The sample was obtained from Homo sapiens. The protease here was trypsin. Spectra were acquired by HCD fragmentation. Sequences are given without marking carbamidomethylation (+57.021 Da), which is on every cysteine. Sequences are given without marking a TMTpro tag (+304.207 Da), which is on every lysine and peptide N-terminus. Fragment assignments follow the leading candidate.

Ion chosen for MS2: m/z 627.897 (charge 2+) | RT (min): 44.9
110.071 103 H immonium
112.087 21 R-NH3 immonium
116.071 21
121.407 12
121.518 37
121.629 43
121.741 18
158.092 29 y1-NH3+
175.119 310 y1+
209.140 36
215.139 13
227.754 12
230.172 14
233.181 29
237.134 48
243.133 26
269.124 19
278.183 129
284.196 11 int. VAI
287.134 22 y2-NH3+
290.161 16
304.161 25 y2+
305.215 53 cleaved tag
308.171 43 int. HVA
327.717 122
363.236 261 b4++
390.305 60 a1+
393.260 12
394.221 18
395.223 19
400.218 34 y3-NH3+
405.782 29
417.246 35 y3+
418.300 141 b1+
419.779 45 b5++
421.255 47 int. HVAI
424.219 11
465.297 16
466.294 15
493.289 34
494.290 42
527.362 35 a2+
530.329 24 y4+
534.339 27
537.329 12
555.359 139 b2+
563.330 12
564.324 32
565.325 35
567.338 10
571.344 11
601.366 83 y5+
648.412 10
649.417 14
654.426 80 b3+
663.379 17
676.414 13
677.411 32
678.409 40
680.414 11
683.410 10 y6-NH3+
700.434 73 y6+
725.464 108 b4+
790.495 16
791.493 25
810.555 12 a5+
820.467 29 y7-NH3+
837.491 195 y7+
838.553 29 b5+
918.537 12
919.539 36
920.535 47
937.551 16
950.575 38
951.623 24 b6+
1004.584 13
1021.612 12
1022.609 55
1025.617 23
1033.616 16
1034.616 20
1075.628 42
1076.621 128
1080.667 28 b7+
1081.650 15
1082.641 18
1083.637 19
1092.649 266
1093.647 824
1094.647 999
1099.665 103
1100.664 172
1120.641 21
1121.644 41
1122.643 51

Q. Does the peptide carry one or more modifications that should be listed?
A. Modifications to report: none.

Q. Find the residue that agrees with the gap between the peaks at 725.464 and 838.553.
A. It works out to 113.089, which fits leucine or isoleucine (L/I) (residue mass 113.084).

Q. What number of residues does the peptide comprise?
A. Residue count: 8.

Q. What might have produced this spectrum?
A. LHVAILER, probability 0.99

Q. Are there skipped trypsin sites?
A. No.

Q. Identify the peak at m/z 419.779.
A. Assignment for m/z 419.779: b5++, i.e. the first 5 residues (LHVAI), charge 2+.

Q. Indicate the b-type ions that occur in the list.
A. b1, b2, b3, b4, b5, b6 and b7.

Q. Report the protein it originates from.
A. Plectin (PLEC, Q15149), residues 510 to 517.